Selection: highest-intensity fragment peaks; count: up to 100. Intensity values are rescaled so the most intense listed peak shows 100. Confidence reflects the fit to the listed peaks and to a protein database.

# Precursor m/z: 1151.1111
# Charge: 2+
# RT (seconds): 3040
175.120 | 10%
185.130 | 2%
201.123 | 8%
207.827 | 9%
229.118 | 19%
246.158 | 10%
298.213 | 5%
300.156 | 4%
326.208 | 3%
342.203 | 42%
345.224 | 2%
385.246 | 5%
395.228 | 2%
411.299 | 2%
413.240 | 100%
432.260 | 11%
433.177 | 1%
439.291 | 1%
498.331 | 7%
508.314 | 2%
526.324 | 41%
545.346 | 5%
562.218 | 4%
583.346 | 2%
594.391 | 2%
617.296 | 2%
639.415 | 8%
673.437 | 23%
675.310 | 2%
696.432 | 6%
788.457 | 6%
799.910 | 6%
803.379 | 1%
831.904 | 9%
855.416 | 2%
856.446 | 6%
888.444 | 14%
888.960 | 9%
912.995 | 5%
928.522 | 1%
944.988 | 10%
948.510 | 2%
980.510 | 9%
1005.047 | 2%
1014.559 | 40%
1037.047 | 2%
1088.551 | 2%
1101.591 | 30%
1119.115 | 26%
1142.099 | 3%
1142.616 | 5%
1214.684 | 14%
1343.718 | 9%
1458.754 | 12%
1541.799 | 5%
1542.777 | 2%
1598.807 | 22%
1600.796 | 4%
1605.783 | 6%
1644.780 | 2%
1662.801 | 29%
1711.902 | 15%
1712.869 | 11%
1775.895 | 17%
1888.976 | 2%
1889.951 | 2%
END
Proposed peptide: DIIAILGM(ox)DELSPEDKLSVAR
How sure: 0.99
Alternative assignments: nothing close
Modified residues: oxidation on M8; Formula: C99H169N25O35S; Calculated monoisotopic mass: 2300.1934 Da; Explained intensity: 83%; Bonds covered: 18 of 20; Residues whose order the peaks leave open: D1-I2, P13-E14
Peak assignments: 175.120 [y1], 185.130 [IA internal], 201.123 [a2], 229.118 [b2], 246.158 [y2], 298.213 [IIA internal], 342.203 [b3], 345.224 [y3], 385.246 [a4], 395.228 [b4-H2O], 411.299 [IIAI internal], 413.240 [b4], 432.260 [y4], 433.177 [LGM(ox)D internal], 498.331 [a5], 508.314 [b5-H2O], 526.324 [b5], 545.346 [y5], 639.415 [b6], 673.437 [y6], 696.432 [b7], 788.457 [y7], 799.910 [y15-CH4SO(2+)], 831.904 [y15(2+)], 856.446 [y16-CH4SO(2+)], 888.444 [y16(2+)], 912.995 [y17-CH4SO(2+)], 944.988 [y17(2+)], 948.510 [y18-CH4SO(2+)], 980.510 [y18(2+)], 1005.047 [y19-CH4SO(2+)], 1014.559 [y9], 1037.047 [y19(2+)], 1101.591 [y10], 1142.099 [p-H2O(2+)], 1214.684 [y11], 1343.718 [y12], 1458.754 [y13], 1598.807 [y15-CH4SO], 1605.783 [y14], 1644.780 [y15-H2O], 1662.801 [y15], 1775.895 [y16], 1888.976 [y17]

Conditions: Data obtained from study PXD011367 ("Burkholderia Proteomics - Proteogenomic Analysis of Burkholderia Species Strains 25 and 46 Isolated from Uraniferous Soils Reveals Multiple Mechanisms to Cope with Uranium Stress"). Organism(s): Burkholderia sp. H5.7(2011). Protease used: trypsin. What were the spectra measured on? Q Exactive.